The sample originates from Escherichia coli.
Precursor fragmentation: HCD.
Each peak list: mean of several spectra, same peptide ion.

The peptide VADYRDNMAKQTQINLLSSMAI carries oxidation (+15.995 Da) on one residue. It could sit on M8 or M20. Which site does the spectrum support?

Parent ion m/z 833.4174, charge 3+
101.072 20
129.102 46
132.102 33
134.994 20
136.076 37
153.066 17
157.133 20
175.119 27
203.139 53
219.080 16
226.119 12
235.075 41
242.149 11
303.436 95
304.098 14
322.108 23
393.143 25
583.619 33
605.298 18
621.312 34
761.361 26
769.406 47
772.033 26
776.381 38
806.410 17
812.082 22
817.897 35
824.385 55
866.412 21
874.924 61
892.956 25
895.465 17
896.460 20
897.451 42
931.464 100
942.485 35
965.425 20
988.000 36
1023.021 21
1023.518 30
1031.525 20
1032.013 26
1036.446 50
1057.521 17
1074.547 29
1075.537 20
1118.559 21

VADYRDNMAKQTQINLLSSM[Oxidation]AI, with M20 as the site. Ion(s) b15^2 at 874.924, b16^2 at 931.464 and b9 at 1036.446: match for M20, no match for M8.

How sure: 99%
Fragment annotation: {"931.464": "b16^2", "874.924": "b15^2", "203.139": "y2", "1036.446": "b9", "136.076": "imm Y", "988.000": "b17^2", "817.897": "b14^2", "132.102": "y1", "1023.518": "b18-17^2 M+1", "1032.013": "b18^2 M+1", "761.361": "b13^2", "393.143": "int(SSM[Oxidation]A)", "322.108": "int(SSM[Oxidation])", "812.082": "parent-64^3", "866.412": "b15-17^2", "1023.021": "b18-17^2", "1031.525": "b18^2", "101.072": "imm Q", "965.425": "b8", "605.298": "b5", "304.098": "int(SSM[Oxidation]-18)"}